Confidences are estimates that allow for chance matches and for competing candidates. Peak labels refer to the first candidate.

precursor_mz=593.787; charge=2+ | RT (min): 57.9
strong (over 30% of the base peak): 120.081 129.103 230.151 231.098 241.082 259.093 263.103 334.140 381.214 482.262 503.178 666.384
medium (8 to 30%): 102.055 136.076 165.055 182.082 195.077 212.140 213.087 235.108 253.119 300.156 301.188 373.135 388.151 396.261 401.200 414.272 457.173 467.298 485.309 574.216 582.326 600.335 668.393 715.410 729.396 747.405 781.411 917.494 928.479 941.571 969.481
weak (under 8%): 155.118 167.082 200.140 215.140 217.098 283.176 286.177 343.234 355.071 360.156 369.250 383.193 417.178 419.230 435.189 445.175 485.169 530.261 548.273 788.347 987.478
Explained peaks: 102.055 -> a1; 120.081 -> Imm-F; 136.076 -> Imm-Y; 182.082 -> y1; 200.140 -> KA internal; 212.140 -> TK-H2O internal; 215.140 -> IT internal; 230.151 -> TK internal; 231.098 -> a2; 235.108 -> y2-H2O; 241.082 -> b2-H2O; 253.119 -> y2; 259.093 -> b2; 263.103 -> FD internal; 283.176 -> TKA-H2O internal; 286.177 -> AIT internal; 300.156 -> DAI internal; 301.188 -> TKA internal; 334.140 -> FDA internal; 343.234 -> ITK internal; 381.214 -> y3; 388.151 -> b3-H2O; 414.272 -> AITK internal; 482.262 -> y4; 503.178 -> b4-H2O; 574.216 -> b5-H2O; 666.384 -> y6; 781.411 -> y7; 788.347 -> b7-H2O; 928.479 -> y8; 987.478 -> b9-H2O
Best match: EEFDAITKAY 0.99
Modified residues: none
Elemental formula: C54H79N11O19
Matched intensity: 66%
Cleavages seen: 7 of 9
Organism: Homo sapiens
Observed mass: 1185.559 Da
Order taken from the database: A5-I6

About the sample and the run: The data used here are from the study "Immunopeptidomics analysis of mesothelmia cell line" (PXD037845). Sample from Homo sapiens. Protease digestion: not performed. The measurements were made on Orbitrap Fusion.